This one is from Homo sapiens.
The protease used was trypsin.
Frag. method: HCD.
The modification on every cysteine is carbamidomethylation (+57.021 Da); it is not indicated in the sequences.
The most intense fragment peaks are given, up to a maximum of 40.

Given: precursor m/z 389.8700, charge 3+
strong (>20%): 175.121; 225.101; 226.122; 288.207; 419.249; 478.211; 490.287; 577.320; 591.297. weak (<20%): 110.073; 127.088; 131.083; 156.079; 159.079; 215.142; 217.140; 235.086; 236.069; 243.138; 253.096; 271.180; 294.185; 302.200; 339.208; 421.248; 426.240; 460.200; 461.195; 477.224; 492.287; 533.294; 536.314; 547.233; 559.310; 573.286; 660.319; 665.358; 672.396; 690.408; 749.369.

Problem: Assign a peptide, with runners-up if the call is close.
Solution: N[Deamidated]HPQLSAMIR, probability 0.98

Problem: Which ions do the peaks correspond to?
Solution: immonium H = 110.073; int. SA-CO = 131.083; int. SA = 159.079; y1 = 175.121; a2 = 225.101; int. PQ = 226.122; b2-H2O = 235.086; b2-NH3 = 236.069; b2 = 253.096; y2-NH3 = 271.180; y2 = 288.207; int. PQL = 339.208; y3 = 419.249; int. PQLS = 426.240; b4-H2O = 460.200; b4 = 478.211; y4 = 490.287; y5-H2O = 559.310; b5-H2O = 573.286; y5 = 577.320; b5 = 591.297; b6-H2O = 660.319; y6-H2O = 672.396; y6 = 690.408; b7 = 749.369

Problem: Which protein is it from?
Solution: Testis-specific Y-encoded-like protein 1 (TSPYL1, Q9H0U9), residues 285 to 294.

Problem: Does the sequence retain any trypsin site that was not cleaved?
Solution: Count: 0.

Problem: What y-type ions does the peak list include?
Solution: y1, y2, y3, y4, y5 and y6.

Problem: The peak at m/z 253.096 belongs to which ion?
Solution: The m/z 253.096 peak is b2, meaning the first 2 residues (NH), charge 1+.